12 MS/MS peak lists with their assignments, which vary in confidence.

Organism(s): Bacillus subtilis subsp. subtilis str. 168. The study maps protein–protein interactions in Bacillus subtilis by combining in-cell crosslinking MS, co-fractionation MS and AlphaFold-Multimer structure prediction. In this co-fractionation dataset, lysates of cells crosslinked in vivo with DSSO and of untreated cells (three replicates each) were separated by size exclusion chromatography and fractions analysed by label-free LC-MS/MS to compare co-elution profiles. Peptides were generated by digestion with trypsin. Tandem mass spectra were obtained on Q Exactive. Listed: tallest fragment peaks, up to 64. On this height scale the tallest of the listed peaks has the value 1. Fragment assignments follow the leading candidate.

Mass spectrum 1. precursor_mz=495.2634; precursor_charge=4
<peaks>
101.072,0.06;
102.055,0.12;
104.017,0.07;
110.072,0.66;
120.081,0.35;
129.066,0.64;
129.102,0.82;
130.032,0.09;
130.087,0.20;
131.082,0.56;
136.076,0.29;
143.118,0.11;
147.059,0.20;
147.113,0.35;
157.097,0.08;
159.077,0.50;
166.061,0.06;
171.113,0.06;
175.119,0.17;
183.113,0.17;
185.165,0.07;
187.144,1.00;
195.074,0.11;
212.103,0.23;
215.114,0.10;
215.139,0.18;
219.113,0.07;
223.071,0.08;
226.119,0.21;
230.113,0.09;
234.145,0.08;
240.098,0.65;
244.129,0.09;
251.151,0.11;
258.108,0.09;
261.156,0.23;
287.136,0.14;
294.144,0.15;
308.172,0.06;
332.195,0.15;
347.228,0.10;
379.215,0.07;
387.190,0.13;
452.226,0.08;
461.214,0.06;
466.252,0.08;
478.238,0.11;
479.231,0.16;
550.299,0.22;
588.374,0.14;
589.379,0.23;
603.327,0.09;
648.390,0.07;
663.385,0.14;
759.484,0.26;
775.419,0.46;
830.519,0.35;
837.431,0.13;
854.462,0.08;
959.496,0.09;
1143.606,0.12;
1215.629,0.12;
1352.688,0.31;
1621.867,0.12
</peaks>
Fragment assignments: 101.072 -> Imm-Q, 102.055 -> a1, 110.072 -> Imm-H, 120.081 -> Imm-F, 129.102 -> y1-H2O, 130.087 -> y1-NH3, 131.082 -> y2++, 147.113 -> y1, 230.113 -> a2, 240.098 -> b2-H2O, 244.129 -> y2-NH3, 258.108 -> b2, 261.156 -> y2, 308.172 -> int. IHG, 332.195 -> y3, 479.231 -> y8-NH3++, 550.299 -> y5, 663.385 -> y6, 837.431 -> y7, 1215.629 -> y11, 1352.688 -> y12, 1621.867 -> y15
Leading candidate: EQVGVIHGIAHC[+71.0371]IAFANK
Match confidence: high

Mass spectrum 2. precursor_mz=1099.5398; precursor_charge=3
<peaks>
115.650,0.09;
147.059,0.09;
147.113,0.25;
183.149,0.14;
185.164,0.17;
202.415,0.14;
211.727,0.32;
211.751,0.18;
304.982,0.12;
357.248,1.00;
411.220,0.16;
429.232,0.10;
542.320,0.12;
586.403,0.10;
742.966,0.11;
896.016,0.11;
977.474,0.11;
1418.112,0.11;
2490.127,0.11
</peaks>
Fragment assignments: 147.113 -> y1, 185.164 -> a2, 357.248 -> y3, 411.220 -> b4-H2O, 429.232 -> b4, 977.474 -> y9
Leading candidate: LVSEVLESNGSTSQASIC[+71.0371]ASTLAMM[+15.9949]DAGVPIK
Match confidence: very low
Alternative assignments: LVSEVLESNGSTSQASIC[+71.0371]ASTLAM[+15.9949]MDAGVPIK [very low]
The peaks do not settle the modification site.

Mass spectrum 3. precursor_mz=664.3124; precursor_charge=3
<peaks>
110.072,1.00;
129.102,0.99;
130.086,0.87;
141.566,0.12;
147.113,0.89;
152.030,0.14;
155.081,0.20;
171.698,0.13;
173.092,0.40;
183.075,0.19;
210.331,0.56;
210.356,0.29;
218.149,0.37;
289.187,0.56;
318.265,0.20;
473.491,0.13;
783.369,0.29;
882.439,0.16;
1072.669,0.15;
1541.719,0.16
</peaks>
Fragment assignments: 110.072 -> Imm-H, 129.102 -> y1-H2O, 130.086 -> y1-NH3, 147.113 -> y1, 173.092 -> a2, 183.075 -> b2-H2O, 218.149 -> y2, 289.187 -> y3, 783.369 -> y7, 882.439 -> y8
Leading candidate: EADIEREEHVNHQDAAK
Match confidence: high

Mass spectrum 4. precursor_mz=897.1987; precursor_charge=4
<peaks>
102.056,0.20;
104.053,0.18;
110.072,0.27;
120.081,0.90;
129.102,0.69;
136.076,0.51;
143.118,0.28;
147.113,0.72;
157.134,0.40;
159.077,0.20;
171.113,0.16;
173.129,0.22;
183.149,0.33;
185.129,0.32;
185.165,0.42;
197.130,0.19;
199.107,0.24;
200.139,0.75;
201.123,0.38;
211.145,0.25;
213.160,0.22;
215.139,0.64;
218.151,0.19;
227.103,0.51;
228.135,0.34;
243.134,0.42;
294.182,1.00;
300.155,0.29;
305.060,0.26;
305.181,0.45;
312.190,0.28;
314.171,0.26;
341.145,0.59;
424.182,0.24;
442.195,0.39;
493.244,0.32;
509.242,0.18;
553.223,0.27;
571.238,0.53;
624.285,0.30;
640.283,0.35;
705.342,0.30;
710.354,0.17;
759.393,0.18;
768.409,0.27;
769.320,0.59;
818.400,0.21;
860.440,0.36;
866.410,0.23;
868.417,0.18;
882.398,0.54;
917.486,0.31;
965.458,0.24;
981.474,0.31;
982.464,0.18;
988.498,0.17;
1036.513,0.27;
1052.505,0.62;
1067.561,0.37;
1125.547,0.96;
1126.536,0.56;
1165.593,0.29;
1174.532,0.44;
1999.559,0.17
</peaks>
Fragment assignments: 102.056 -> Imm-E, 104.053 -> Imm-M, 110.072 -> Imm-H, 120.081 -> Imm-F, 129.102 -> y1-H2O, 147.113 -> y1, 159.077 -> b2, 200.139 -> y2-H2O, 201.123 -> y2-NH3, 218.151 -> y2, 294.182 -> int. PLT-H2O, 305.181 -> y3, 312.190 -> int. PLT, 314.171 -> int. EIA, 341.145 -> int. PEN, 442.195 -> int. PENT, 493.244 -> y5, 571.238 -> int. PENTE, 640.283 -> y6, 710.354 -> b14-NH3++, 759.393 -> b15-H2O++, 768.409 -> b15++, 769.320 -> y7, 868.417 -> y16++, 882.398 -> y8, 981.474 -> y9, 1052.505 -> y10, 1125.547 -> b11, 1165.593 -> y11
Leading candidate: TGGNFNNHIGLPLTVLAMPENTEIAVLEM[+15.9949]GMSAK
Match confidence: moderate
Alternative assignments: TGGNFNNHIGLPLTVLAMPENTEIAVLEMGM[+15.9949]SAK [very low]
The peaks do not settle the modification site.

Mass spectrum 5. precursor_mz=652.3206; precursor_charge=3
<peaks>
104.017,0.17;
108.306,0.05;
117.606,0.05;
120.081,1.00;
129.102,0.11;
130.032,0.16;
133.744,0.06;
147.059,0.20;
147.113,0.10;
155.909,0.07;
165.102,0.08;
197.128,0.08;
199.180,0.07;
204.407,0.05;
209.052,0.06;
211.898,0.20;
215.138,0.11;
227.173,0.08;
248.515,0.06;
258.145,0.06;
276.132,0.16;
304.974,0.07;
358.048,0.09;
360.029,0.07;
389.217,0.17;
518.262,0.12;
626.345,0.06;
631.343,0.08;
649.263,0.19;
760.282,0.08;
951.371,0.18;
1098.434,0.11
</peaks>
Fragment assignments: 120.081 -> Imm-F, 129.102 -> y1-H2O, 147.113 -> y1, 199.180 -> int. LL-CO, 215.138 -> a2, 227.173 -> int. LL, 258.145 -> y2-H2O, 276.132 -> int. FQ, 389.217 -> int. IFQ, 518.262 -> b4, 631.343 -> b5, 649.263 -> y5, 951.371 -> y7, 1098.434 -> y8
Leading candidate: EIFQLLLFC[+71.0371]QDEEEK
Match confidence: high

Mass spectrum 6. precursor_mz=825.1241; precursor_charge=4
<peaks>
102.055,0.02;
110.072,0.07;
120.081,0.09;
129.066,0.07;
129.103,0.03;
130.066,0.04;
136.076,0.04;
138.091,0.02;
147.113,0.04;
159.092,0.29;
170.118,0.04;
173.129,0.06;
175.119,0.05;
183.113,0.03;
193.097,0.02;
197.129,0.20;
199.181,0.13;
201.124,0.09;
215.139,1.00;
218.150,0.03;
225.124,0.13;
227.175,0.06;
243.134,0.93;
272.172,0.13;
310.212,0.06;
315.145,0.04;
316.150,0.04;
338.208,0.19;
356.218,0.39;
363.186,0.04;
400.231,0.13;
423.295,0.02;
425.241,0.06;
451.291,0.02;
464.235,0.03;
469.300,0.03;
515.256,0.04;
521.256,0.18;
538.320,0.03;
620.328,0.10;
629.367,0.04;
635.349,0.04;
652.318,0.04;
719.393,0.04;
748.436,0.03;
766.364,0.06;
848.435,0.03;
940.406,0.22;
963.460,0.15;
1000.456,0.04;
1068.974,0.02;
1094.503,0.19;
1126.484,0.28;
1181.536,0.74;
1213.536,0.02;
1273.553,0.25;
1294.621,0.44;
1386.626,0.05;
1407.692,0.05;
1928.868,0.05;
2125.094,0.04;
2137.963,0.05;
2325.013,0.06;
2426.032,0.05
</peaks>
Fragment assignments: 102.055 -> a1, 110.072 -> Imm-H, 120.081 -> Imm-F, 129.066 -> int. AG, 159.092 -> Imm-W, 173.129 -> int. LS-CO, 175.119 -> y1, 183.113 -> int. LS-H2O, 199.181 -> int. IL-CO, 201.124 -> int. LS, 215.139 -> a2, 225.124 -> b2-H2O, 227.175 -> int. IL, 243.134 -> b2, 272.172 -> y2, 315.145 -> int. WQ, 316.150 -> int. LSD, 338.208 -> b3-H2O, 356.218 -> b3, 400.231 -> y3, 425.241 -> b4-H2O, 515.256 -> y4, 652.318 -> y5, 766.364 -> y6, 940.406 -> y7, 1000.456 -> y17++, 1068.974 -> y18++, 1126.484 -> y8, 1213.536 -> y21++, 1273.553 -> y9, 1386.626 -> y10, 1928.868 -> y16, 2325.013 -> y20
Leading candidate: EILSDWQTGMHAGGGWNALFWC[+71.0371]NHDQPR
Match confidence: high

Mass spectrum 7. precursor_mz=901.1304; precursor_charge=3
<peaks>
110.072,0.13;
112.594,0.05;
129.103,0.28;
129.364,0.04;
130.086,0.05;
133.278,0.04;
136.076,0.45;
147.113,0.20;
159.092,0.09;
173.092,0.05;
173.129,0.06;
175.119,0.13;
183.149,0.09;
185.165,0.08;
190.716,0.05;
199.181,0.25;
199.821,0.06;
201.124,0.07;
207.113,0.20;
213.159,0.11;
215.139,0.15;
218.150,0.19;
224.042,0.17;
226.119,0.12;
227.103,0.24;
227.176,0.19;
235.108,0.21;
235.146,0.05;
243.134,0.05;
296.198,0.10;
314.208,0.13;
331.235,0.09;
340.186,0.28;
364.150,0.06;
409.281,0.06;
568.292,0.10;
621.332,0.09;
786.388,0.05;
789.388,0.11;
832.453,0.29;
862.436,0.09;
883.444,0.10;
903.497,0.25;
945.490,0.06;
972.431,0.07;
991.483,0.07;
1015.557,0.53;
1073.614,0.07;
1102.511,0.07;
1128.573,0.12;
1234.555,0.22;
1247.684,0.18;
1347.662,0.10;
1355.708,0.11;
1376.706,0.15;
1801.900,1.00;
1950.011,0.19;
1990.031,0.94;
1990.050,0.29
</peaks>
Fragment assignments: 110.072 -> Imm-H, 129.103 -> y1-H2O, 130.086 -> y1-NH3, 147.113 -> y1, 199.181 -> a2, 201.124 -> y2-NH3, 218.150 -> y2, 226.119 -> int. GAP, 227.176 -> b2, 314.208 -> y3-NH3, 331.235 -> y3, 340.186 -> int. PLE, 786.388 -> y13-H2O++, 862.436 -> y7, 991.483 -> y8, 1015.557 -> b10, 1102.511 -> y9-NH3, 1234.555 -> y10, 1347.662 -> y11
Leading candidate: ILPLHPESGAPLELDQEC[+71.0371]EDLLAK
Match confidence: high

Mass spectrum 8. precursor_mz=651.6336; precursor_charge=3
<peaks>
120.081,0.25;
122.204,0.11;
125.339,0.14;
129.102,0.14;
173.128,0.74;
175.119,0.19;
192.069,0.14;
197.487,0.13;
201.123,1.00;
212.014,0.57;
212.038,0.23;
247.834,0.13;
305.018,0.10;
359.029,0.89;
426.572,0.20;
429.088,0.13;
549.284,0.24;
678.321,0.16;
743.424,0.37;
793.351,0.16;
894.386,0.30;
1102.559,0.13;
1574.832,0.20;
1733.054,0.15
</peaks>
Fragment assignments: 175.119 -> y1, 201.123 -> a2, 549.284 -> y4, 678.321 -> y5, 793.351 -> y6, 894.386 -> y7
Leading candidate: DIGGQSTTAEVTDEIC[+71.0371]SR
Match confidence: high

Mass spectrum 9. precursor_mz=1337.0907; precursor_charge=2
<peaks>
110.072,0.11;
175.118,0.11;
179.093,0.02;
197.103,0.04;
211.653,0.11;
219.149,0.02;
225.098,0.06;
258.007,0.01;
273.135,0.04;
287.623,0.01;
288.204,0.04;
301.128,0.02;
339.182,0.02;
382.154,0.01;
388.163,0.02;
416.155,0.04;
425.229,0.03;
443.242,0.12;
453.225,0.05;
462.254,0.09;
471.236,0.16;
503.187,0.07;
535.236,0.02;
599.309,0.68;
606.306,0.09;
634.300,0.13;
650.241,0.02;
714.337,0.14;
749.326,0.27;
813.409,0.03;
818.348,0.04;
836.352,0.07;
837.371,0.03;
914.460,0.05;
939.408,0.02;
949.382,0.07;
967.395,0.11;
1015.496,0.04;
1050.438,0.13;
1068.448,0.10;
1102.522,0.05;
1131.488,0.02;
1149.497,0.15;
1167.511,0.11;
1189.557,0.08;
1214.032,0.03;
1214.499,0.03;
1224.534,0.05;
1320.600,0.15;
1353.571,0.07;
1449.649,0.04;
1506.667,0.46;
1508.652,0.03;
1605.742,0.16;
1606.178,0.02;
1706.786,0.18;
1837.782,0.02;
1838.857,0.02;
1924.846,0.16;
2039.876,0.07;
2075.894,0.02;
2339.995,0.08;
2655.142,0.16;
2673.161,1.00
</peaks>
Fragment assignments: 110.072 -> Imm-H, 175.118 -> y1, 197.103 -> int. SH-CO, 219.149 -> a2, 225.098 -> int. SH, 273.135 -> int. HY-CO, 288.204 -> y2, 301.128 -> int. HY, 388.163 -> int. SHY, 416.155 -> int. HYD, 443.242 -> a4, 453.225 -> b4-H2O, 462.254 -> y3, 471.236 -> b4, 503.187 -> int. SHYD, 599.309 -> y4, 606.306 -> a5, 634.300 -> b5, 714.337 -> y5, 749.326 -> b6, 813.409 -> y6, 818.348 -> b7-H2O, 836.352 -> b7, 914.460 -> y7, 939.408 -> a8, 949.382 -> b8-H2O, 967.395 -> b8, 1015.496 -> y8, 1050.438 -> b9-H2O, 1068.448 -> b9, 1102.522 -> y9, 1149.497 -> b10-H2O, 1167.511 -> b10, 1189.557 -> y10, 1214.032 -> y21++, 1224.534 -> b11, 1320.600 -> y11, 1353.571 -> b12, 1449.649 -> y12, 1506.667 -> y13, 1605.742 -> y14, 1706.786 -> y15, 1924.846 -> y17, 2039.876 -> y18, 2339.995 -> y20, 2673.161 -> p
Leading candidate: VFSHYDSMTVGEMSSTTVDHC[+71.0371]IR
Match confidence: high

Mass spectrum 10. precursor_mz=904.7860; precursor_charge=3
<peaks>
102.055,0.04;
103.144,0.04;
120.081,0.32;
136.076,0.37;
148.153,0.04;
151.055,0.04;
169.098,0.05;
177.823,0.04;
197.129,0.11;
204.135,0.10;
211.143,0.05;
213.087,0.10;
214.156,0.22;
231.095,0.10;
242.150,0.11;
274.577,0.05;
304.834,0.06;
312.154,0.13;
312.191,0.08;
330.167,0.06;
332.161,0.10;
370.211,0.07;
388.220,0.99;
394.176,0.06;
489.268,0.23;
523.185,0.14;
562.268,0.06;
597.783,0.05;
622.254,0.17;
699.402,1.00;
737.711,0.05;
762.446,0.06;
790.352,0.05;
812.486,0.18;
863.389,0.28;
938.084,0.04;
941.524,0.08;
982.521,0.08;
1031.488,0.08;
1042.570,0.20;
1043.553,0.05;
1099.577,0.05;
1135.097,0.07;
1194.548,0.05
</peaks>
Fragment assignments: 102.055 -> Imm-E, 120.081 -> Imm-F, 136.076 -> Imm-Y, 169.098 -> int. PA, 197.129 -> int. VP, 204.135 -> y2, 211.143 -> int. LP, 213.087 -> int. PD, 214.156 -> a2, 231.095 -> int. TE, 242.150 -> b2, 312.154 -> int. TEV-H2O, 312.191 -> int. PLT, 330.167 -> int. TEV, 332.161 -> int. PAY, 370.211 -> y4-H2O, 388.220 -> y4, 489.268 -> y5, 523.185 -> int. PDYM[+15.9949], 622.254 -> int. PDYM[+15.9949]V, 699.402 -> y7, 812.486 -> y8, 863.389 -> b7, 941.524 -> y9, 1031.488 -> b9, 1042.570 -> y10, 1194.548 -> b10
Leading candidate: QLPDYM[+15.9949]VPAYFTEVTEIPLTPSGK
Match confidence: high

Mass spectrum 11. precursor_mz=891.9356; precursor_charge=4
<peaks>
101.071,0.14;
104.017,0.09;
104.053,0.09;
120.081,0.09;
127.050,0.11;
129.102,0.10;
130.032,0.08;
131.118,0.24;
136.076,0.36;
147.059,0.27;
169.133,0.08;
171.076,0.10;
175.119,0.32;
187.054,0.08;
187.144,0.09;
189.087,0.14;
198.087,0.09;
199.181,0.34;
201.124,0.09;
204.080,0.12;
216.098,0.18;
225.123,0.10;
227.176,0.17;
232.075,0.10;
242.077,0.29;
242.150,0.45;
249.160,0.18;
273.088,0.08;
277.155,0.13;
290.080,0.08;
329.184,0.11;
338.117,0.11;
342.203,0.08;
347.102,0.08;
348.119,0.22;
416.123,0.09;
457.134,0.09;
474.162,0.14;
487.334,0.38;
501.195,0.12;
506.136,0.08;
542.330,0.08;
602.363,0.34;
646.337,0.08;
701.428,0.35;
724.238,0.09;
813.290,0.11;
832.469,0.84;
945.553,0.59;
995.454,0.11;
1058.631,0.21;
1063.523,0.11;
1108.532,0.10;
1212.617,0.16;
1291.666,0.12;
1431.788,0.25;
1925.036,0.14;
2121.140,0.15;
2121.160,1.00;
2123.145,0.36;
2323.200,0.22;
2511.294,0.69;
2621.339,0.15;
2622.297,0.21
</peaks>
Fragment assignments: 101.071 -> Imm-Q, 104.053 -> Imm-M, 136.076 -> Imm-Y, 175.119 -> y1, 204.080 -> a2, 232.075 -> b2, 329.184 -> int. IQS, 347.102 -> b3, 487.334 -> y4, 602.363 -> y5, 701.428 -> y6, 832.469 -> y7, 945.553 -> y8, 1058.631 -> y9
Leading candidate: GC[+71.0371]DC[+71.0371]YIIQSTSDPVNEHIM[+15.9949]ELLIMVDALKR
Match confidence: high

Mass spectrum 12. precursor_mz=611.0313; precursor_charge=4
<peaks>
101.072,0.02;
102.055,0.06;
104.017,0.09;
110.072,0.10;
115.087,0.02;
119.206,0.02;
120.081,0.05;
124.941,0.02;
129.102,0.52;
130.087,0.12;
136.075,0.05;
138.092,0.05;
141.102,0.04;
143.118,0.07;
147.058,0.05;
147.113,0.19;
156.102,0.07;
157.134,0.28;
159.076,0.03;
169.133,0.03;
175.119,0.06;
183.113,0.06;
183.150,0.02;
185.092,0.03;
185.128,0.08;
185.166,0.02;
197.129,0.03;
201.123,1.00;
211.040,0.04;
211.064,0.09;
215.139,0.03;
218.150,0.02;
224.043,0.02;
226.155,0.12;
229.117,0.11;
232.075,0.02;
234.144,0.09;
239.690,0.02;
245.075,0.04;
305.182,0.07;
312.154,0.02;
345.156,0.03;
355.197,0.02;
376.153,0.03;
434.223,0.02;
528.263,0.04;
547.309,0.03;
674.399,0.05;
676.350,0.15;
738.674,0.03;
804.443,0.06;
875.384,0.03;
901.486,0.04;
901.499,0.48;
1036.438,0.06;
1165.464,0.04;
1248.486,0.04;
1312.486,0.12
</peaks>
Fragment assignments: 102.055 -> Imm-E, 129.102 -> y1-H2O, 130.087 -> y1-NH3, 136.075 -> Imm-Y, 147.113 -> y1, 159.076 -> int. AS, 201.123 -> a2, 226.155 -> int. PK, 229.117 -> b2, 234.144 -> y2, 245.075 -> int. DE, 305.182 -> y3, 312.154 -> b3-CH4SO, 355.197 -> int. PKE, 376.153 -> b3, 434.223 -> y4, 547.309 -> y5, 676.350 -> y6, 804.443 -> y7, 875.384 -> b7-CH4SO, 901.499 -> y8
Leading candidate: DIM[+15.9949]EYRDLDEEDPKEIEASK
Match confidence: very high